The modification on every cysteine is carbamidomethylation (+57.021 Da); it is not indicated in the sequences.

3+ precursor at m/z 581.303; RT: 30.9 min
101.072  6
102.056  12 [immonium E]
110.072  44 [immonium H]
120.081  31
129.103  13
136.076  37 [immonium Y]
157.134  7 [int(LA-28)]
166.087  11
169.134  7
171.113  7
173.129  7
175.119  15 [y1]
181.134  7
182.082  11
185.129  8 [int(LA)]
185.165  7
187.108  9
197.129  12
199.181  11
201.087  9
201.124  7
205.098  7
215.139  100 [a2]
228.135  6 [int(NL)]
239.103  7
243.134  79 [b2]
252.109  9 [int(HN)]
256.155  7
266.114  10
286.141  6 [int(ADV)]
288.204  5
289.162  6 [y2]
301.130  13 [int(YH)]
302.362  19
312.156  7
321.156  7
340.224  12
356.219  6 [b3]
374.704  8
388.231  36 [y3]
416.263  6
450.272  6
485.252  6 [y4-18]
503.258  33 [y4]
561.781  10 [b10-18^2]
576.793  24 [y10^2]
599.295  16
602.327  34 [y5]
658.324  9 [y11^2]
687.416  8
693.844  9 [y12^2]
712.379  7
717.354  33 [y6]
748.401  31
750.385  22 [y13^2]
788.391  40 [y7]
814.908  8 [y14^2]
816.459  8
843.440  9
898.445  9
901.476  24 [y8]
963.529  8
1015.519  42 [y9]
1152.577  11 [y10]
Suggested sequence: LELAYHNLADVDVNR (99%)
Molecular formula: C76H120N22O25
Calculated mass: 1740.8795 Da
Bond coverage: 14 of 14
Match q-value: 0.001
Neutral mass: 1740.887 Da

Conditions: Species: Legionella pneumophila. Peptides were produced with trypsin as the protease. For these measurements the instrument was Q Exactive and fragmentation was done by HCD.